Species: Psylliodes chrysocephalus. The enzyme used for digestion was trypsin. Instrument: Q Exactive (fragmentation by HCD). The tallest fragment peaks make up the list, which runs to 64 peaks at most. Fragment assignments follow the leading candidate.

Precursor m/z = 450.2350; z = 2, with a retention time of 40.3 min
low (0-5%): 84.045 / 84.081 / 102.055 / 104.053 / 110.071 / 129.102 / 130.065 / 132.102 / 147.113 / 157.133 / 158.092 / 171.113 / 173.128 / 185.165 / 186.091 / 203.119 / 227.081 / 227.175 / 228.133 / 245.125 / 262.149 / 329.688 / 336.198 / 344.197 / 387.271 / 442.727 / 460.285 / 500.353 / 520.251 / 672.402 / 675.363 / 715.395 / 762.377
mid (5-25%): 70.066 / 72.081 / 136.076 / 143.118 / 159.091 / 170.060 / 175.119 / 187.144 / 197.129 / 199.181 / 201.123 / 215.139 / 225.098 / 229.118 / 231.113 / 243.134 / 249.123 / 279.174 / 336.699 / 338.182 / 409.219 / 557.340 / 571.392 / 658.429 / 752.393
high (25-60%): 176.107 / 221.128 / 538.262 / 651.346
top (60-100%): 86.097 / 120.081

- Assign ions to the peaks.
  175.119  y1 +R
409.219  y3 +SF
538.262  y4 +E
651.346  y5 +L
249.123  b2 +TF
158.092  y1-NH3
520.251  y4-H2O
231.113  b2-H2O
344.197  b3-H2O
221.128  a2
215.139  internal LE-CO
243.134  internal LE
84.045  imm. E-H2O
86.097  imm. L/I
102.055  imm. E
120.081  imm. F

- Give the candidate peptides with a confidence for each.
  TFLESFR
Match confidence: 85%

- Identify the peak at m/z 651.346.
  The peak at m/z 651.346 is y5: the last 5 residues (LESFR), charge 1+.

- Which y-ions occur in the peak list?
  y1, y3, y4 and y5.